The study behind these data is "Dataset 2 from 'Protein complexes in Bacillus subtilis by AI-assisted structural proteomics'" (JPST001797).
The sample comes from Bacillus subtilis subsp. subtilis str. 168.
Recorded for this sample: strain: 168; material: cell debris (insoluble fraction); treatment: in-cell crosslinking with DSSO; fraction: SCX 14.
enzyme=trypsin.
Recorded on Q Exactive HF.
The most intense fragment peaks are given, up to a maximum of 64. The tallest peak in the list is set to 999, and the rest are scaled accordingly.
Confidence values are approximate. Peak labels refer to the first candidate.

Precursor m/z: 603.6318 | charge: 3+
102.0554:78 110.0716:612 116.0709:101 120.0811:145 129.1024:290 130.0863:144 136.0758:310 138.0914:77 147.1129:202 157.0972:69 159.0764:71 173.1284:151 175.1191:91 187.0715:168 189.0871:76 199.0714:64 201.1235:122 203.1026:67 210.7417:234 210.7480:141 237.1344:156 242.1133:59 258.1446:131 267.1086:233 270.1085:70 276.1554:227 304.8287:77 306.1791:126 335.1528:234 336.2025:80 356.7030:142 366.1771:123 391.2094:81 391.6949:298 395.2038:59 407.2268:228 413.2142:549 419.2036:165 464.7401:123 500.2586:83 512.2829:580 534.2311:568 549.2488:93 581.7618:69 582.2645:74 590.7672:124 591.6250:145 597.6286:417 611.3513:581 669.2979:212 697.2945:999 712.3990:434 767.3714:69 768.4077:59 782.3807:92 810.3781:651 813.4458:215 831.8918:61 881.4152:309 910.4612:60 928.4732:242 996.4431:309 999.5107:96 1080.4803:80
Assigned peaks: 147.1129 y1 +K, 276.1554 y2 +E, 413.2142 y3 +H, 512.2829 y4 +V, 611.3513 y5 +V, 306.1791 y5++, 712.3990 y6 +T, 356.7030 y6++, 813.4458 y7 +T, 407.2268 y7++, 928.4732 y8 +D, 464.7401 y8++, 999.5107 y9 +A, 500.2586 y9++, 419.2036 b4, 534.2311 b5 +D, 697.2945 b6 +Y, 810.3781 b7 +I, 881.4152 b8 +A, 996.4431 b9 +D, 549.2488 b10++ +T, 767.3714 b14++, 831.8918 b15++ +E, 129.1024 y1-H2O, 130.0863 y1-NH3, 258.1446 y2-H2O, 395.2038 y3-H2O, 910.4612 y8-H2O, 590.7672 b11-H2O++, 391.2094 a4, 669.2979 a6, 782.3807 a7, 597.6286 precursor-H2O+++, 159.0764 int AD-CO, 173.1284 int TV-CO, 187.0715 int AD, 201.1235 int TV, 203.1026 int TT, 237.1344 int VH, 267.1086 int HE, 336.2025 int VVH, 366.1771 int IHD, 102.0554 immonium E, 110.0716 immonium H, 136.0758 immonium Y
Best candidate: (pyro)-QGIHDYIADTTVVHEK
Match confidence: 99%
Mass error: -0.3 ppm
Cleavages seen: 12 of 15
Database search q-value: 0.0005
Protein: Uncharacterized membrane protein YteJ (yteJ, O34424)
Protein positions: 145-160
Organism: Bacillus subtilis
Observed mass: 1807.874 Da
Order taken from the database: Q1-H4